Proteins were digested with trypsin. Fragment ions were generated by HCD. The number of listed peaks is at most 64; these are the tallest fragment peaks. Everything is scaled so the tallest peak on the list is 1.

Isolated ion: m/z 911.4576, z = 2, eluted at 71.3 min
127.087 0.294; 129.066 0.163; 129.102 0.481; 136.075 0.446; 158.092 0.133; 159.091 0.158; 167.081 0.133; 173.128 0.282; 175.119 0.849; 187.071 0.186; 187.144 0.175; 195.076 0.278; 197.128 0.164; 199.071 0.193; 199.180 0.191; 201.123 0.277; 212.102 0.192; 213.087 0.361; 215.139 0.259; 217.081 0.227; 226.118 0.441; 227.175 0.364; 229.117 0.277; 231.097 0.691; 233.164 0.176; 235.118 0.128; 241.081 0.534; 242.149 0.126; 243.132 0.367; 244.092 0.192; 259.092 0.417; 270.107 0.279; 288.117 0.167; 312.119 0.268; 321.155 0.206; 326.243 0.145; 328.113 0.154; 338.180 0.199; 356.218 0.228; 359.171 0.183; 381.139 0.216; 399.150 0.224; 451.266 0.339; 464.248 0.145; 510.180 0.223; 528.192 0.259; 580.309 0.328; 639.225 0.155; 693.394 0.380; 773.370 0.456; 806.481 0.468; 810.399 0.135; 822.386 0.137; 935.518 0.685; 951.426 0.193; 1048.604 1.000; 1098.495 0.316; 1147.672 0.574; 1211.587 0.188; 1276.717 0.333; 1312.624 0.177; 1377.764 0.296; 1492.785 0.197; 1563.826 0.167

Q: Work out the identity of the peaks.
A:
1048.60,y8
175.12,y1
231.10,a2
935.52,y7
1147.67,y9
241.08,b2-H2O
806.48,y6
136.08,imm. Y
259.09,b2
693.39,y5
243.13,internal LE
227.18,internal IL
451.27,y3
1276.72,y10
580.31,y4
1377.76,y11
270.11,internal ADT-H2O
229.12,internal EV
201.12,internal EV-CO
312.12,b3-H2O
215.14,internal LE-CO
528.19,b5-H2O
356.22,internal LEI
217.08,internal DT
321.16,y2-NH3
338.18,y2
1492.79,y12
199.07,internal DT-H2O
199.18,internal IL-CO
187.07,internal AD
1563.83,y13
288.12,internal ADT
158.09,y1-NH3

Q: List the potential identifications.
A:
  EEADTEVLEILELYR [firm]

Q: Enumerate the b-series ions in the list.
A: b2.

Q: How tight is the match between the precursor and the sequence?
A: By calculation the m/z is 911.4595, which means an error of -2.0 ppm.

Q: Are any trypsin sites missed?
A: The peptide contains none.

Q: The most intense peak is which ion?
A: At m/z 1048.604 the ion is y8, which denotes the last 8 residues (LEILELYR), charge 1+.